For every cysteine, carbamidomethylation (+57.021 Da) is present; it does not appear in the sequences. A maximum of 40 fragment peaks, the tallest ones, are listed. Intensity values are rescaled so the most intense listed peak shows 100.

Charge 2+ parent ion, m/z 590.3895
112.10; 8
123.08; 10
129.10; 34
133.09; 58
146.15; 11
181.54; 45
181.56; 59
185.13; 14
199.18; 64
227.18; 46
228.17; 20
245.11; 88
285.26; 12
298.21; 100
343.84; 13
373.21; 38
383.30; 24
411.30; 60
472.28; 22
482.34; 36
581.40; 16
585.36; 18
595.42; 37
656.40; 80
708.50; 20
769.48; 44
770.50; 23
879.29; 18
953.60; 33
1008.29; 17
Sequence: LLALLALVKPE, probability 0.99
PTMs: none
Formula: C57H102N12O14
Calculated monoisotopic mass: 1178.7638 Da
Mass error: +0.5 ppm
Explained intensity: 66%
Bond coverage: 8 of 10
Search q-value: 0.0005
Source protein: Proteasome activator complex subunit 2 (Psme2, P97372)
Location: 100-110
Protein's organism: Mus musculus
Precursor neutral mass: 1178.764 Da
Order not fixed by the main ion series: P10-E11
Annotated peaks:
185.13	int. LA
199.18	a2
227.18	b2
228.17	int. VK
245.11	y2
298.21	b3
373.21	y3
383.30	a4
411.30	b4
472.28	y4
585.36	y5
595.42	b6
656.40	y6
708.50	b7
769.48	y7
953.60	y9

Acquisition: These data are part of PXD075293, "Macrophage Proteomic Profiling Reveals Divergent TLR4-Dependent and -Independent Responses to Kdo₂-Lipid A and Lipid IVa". This sample is of Mus musculus origin. Digest: trypsin. MS2 spectra: HCD, acquired on LTQ Orbitrap Elite.